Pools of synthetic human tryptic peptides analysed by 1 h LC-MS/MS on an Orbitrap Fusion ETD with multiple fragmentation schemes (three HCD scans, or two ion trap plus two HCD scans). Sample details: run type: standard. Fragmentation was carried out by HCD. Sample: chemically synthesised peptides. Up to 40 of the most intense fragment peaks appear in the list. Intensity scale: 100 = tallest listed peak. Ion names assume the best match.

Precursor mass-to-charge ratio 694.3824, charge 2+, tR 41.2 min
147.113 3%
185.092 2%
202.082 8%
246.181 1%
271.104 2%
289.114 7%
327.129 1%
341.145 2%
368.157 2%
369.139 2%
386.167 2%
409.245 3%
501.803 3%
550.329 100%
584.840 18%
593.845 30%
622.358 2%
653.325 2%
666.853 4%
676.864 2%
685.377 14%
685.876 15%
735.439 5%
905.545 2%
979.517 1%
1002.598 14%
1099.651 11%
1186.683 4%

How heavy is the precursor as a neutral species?
Subtract 1.00728 from the m/z and multiply the result by 2: 1386.750 Da.

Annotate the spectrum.
550.329: y10²⁺
593.845: y11²⁺
584.840: y11-H2O²⁺
685.876: prec-NH3²⁺
1002.598: y9
685.377: prec-H2O²⁺
1099.651: y10
202.082: b2
289.114: b3
735.439: y6
1186.683: y11
409.245: y3
501.803: y9²⁺
147.113: y1
622.358: y5
653.325: b7
369.139: b4-NH3
368.157: b4-H2O
271.104: b3-H2O
905.545: y8
185.092: SP internal
386.167: b4
246.181: y2
979.517: b10

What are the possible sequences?
SNSPPGLLNVYVK (prob. 99%)

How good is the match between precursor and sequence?
Computed m/z 694.3826, giving -0.3 ppm error.